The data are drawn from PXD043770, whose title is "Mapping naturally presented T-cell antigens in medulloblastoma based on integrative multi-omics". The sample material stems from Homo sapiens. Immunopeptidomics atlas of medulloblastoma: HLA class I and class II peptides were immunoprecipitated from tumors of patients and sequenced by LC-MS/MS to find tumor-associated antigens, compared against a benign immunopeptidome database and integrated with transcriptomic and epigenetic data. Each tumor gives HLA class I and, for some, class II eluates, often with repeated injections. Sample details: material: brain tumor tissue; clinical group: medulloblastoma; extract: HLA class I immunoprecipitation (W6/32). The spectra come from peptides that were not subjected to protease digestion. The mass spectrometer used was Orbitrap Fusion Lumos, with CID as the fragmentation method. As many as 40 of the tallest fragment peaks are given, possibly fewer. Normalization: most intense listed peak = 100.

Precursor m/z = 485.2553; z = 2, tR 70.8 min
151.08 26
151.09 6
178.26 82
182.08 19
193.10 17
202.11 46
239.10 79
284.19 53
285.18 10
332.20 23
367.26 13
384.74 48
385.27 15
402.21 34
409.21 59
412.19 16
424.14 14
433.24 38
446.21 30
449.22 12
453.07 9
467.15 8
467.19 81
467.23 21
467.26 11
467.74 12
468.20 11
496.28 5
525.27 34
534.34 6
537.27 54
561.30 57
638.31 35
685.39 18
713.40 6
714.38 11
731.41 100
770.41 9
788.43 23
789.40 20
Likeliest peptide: ALFTQGLGY (0.99)
Mods: none
Monoisotopic mass: 968.4967 Da
Error: -0.7 ppm
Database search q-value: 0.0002
Source protein: Fanconi anemia group C protein (FANCC, Q00597)
Stretches of unproven order: A1-F3, G6-L7
What each peak is: 182.08 is y1; 239.10 is y2; 409.21 is y4; 537.27 is y5; 638.31 is y6; 332.20 is b3; 433.24 is b4; 561.30 is b5; 731.41 is b7; 788.43 is b8; 713.40 is b7-H2O; 714.38 is b7-NH3; 770.41 is b8-H2O